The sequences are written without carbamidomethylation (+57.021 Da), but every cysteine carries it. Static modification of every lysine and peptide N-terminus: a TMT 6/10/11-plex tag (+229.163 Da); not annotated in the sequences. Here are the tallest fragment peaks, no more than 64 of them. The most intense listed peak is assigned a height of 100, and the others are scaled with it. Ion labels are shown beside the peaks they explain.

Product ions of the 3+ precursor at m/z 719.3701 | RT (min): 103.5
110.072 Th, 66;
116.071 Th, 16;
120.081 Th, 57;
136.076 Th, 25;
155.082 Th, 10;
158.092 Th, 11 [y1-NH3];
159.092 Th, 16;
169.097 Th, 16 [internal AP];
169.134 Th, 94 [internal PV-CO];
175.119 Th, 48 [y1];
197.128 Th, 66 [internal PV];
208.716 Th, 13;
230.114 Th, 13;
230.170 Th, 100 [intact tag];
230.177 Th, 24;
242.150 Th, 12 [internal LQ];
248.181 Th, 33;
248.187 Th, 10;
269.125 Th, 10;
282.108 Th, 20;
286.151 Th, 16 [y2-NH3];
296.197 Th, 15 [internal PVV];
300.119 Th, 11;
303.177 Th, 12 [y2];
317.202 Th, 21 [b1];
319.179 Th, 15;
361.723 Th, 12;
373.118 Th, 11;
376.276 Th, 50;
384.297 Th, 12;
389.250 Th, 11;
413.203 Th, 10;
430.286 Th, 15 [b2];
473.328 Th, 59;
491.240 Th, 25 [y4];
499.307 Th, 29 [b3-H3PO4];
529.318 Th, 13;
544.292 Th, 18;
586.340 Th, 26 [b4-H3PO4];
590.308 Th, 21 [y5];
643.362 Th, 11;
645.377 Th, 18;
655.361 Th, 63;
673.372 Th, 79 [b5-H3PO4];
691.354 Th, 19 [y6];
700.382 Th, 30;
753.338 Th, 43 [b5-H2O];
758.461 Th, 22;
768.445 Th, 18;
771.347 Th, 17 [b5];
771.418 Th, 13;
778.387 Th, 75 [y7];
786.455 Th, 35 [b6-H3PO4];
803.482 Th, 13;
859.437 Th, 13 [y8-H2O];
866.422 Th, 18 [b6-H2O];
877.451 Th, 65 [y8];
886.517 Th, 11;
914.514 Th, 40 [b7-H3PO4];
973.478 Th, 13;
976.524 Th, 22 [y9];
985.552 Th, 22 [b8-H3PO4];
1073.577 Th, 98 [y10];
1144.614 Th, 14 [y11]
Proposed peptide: SLS[Phospho]SSLQAPVVSTVGMQR
Chance of being right: 0.90
Other possibilities: SLSS[Phospho]SLQAPVVSTVGMQR, 0.05
PTMs: phosphorylation on S3; Calculated monoisotopic mass: 2155.0911 Da; Precursor mass error: -1.2 ppm; Share of listed intensity explained: 59%; Bonds covered: 13 of 17; Protein match: Keratin, type I cytoskeletal 20 (KRT20, P35900); Species: Homo sapiens; Neutral mass: 2155.088 Da; Residues the ladder does not order: S3-S5, L6-Q7, G15-M16

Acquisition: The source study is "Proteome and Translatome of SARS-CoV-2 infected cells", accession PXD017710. Origin (species): Homo sapiens. Sample details: run type: fraction series; material: cells; fraction: 5. The proteins had been digested by trypsin. Measured on Q Exactive HF (HCD).